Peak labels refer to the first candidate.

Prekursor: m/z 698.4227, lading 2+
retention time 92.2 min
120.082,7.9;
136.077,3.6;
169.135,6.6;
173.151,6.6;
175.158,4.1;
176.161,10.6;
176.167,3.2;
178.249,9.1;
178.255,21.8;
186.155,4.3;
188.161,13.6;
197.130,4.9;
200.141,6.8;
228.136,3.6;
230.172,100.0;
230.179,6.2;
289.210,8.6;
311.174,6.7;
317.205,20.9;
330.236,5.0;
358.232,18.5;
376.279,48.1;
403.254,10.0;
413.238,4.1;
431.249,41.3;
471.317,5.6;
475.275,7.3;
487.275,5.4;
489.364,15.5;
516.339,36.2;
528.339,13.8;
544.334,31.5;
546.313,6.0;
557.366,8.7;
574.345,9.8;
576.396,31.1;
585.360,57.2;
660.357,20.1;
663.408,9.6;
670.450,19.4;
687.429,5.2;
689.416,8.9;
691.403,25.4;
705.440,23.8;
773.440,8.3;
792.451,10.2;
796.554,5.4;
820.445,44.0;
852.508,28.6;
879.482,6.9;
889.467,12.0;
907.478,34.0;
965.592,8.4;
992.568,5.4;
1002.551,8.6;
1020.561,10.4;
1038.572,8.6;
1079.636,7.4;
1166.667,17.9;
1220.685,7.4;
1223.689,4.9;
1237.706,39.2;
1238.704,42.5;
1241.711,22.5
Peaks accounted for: y1 376.279, y2 489.364, y3 576.396, y4 705.440, y5 852.508, y6 965.592, y7 1079.636, b1 317.205, b2 431.249, b3 544.334, b4 691.403, b5 820.445, b6 907.478, b7 1020.561, y4-H2O 687.429, b2-H2O 413.238, b6-H2O 889.467, b7-H2O 1002.551, a1 289.210, a2 403.254, a3 516.339, a4 663.408, a5 792.451, a6 879.482, a7 992.568, parent-H2O^2 689.416, int NL-CO 200.141, int NL 228.136, immonium F 120.082, whole tag 230.172
Possible peptides:
1) (tmt)-SNLFESIK(tmt) [confident]
Modified residues: a TMT 6/10/11-plex tag on the N-terminus and a TMT 6/10/11-plex tag on K8; Calculated monoisotopic mass: 1394.8175 Da; Cleavages seen: 7 of 7; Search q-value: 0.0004; Protein: ATPase AAA-type core domain-containing protein (Dhaf_4680, B8FXS6); Protein positions: 72-79

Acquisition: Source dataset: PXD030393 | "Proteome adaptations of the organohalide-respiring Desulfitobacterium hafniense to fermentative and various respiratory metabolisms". This sample is of Desulfitobacterium hafniense DCB-2 origin. Enzymatic digestion was performed using trypsin. The peptide ions were fragmented by HCD; the mass spectrometer was Orbitrap Fusion Lumos.